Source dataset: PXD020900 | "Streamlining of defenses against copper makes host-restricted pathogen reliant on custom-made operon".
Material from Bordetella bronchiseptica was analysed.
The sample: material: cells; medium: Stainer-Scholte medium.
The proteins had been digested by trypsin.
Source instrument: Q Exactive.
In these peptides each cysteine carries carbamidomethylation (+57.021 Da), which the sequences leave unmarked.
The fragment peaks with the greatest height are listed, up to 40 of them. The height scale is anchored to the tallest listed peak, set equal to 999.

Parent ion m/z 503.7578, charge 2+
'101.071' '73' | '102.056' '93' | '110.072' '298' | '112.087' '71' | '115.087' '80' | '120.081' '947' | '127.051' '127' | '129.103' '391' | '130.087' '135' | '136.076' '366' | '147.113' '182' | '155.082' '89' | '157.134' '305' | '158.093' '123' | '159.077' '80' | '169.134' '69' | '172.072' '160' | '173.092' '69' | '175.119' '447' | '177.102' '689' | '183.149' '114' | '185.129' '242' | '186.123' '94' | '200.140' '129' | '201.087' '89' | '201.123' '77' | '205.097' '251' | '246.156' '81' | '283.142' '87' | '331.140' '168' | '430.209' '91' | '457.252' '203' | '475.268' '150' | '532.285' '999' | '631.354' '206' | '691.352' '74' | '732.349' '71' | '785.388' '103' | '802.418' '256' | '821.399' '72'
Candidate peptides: {"GFGNVGGTAAR": 0.99}
Formula: C42H67N15O14; Monoisotopic mass: 1005.4992 Da; Precursor mass error: +1.8 ppm; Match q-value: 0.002; From protein: Glutamate dehydrogenase (gdhA, A0ABR4RHF3)
Assigned peaks:
y6+	532.285
imm(F)	120.081
a2+	177.102
y1+	175.119
y9+	802.418
b2+	205.097
y7+	631.354
y5-H2O+	457.252
GN internal	172.072
y5+	475.268
y1-NH3+	158.093
y9-NH3+	785.388
TA-H2O internal	155.082
y2+	246.156
GT internal	159.077
imm(R-NH3)	112.087
TA internal	173.092